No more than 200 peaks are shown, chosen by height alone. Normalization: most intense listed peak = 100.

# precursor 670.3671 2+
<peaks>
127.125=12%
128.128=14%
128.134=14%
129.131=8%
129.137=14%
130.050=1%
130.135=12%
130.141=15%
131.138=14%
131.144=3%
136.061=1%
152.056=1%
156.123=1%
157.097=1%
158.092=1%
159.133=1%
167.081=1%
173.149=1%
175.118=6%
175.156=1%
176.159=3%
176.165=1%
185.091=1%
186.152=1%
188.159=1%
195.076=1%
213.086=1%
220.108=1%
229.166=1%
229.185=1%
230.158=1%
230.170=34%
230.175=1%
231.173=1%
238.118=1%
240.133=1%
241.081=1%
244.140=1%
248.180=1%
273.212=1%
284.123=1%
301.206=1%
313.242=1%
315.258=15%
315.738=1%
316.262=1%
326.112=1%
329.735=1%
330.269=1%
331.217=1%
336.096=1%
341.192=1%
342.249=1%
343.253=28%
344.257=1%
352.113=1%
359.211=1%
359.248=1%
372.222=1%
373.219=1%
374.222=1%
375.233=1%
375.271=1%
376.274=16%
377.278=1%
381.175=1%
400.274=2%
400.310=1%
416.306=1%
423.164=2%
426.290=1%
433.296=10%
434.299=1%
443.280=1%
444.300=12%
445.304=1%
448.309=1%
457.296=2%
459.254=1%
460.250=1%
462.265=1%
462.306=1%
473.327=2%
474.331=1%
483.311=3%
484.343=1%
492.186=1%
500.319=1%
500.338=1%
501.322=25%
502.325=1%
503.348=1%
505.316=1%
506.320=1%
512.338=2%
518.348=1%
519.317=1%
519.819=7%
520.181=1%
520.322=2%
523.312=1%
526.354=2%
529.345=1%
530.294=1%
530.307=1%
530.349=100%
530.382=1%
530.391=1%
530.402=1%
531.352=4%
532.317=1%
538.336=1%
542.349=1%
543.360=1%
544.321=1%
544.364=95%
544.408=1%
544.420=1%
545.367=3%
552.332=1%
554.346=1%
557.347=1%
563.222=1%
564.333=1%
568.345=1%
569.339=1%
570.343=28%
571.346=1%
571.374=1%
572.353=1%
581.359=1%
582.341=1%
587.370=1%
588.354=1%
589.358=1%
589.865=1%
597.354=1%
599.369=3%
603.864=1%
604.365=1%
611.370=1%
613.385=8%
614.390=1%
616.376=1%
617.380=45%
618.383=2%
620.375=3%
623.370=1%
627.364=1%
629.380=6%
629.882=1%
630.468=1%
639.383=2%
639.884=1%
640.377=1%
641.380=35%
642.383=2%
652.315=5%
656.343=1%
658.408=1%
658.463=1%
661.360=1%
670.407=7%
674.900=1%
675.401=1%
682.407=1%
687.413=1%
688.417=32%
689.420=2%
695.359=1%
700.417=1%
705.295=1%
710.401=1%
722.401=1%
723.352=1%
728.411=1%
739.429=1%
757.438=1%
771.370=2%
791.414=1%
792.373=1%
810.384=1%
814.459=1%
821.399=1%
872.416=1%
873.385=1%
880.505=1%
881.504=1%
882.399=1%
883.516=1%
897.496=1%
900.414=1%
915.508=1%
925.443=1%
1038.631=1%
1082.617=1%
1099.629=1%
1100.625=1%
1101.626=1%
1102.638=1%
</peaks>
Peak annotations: {"127.13": "reporter ion", "128.13": "reporter ion", "128.13": "reporter ion", "129.13": "reporter ion", "129.14": "reporter ion", "130.14": "reporter ion", "130.14": "reporter ion", "131.14": "reporter ion", "131.14": "reporter ion", "157.10": "int. SP-CO", "167.08": "int. SP-H2O", "185.09": "int. SP", "230.17": "whole tag", "231.17": "whole tag 13C", "315.26": "a1", "316.26": "a1 13C", "343.25": "b1", "344.26": "b1 13C", "359.25": "y1-NH3", "376.27": "y1", "377.28": "y1 13C", "416.31": "a2", "426.29": "b2-H2O", "433.30": "y2", "434.30": "y2 13C", "444.30": "b2", "445.30": "b2 13C", "473.33": "a3", "474.33": "a3 13C", "483.31": "b3-H2O", "501.32": "b3", "502.33": "b3 13C", "512.34": "y3-H2O", "530.35": "y3", "599.37": "y4-H2O", "617.38": "y4", "618.38": "y4 13C", "652.32": "b4", "661.36": "parent-H2O++", "688.42": "y5", "689.42": "y5 13C", "695.36": "a5", "723.35": "b5", "792.37": "b6-H2O", "810.38": "b6", "821.40": "y6-H2O"}
Top candidate: [TMT6plex]-ITGC[Trioxidation]ASPGK[TMT6plex] - 90%
Modifications: a TMT 6/10/11-plex tag on the N-terminus, trioxidation on C4 and a TMT 6/10/11-plex tag on K9
Chemical formula: C50[13C]8H100N12[15N]2O19S
Precursor mass error: -1.7 ppm
Matched intensity: 61%
Cleavages seen: 8 of 8
From protein: T-complex protein 1 subunit delta (CCT4, P50991)
Protein positions: 376-384
Stretches of unproven order: none

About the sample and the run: Sample organism: Homo sapiens. Sample details: material: cells; medium: IMDM with GlutaMAX and 10% fetal bovine serum; extract: pSer/pThr phosphopeptides (Ti4+-IMAC). Digest: trypsin. Fragmentation: HCD; instrument: Q Exactive Plus.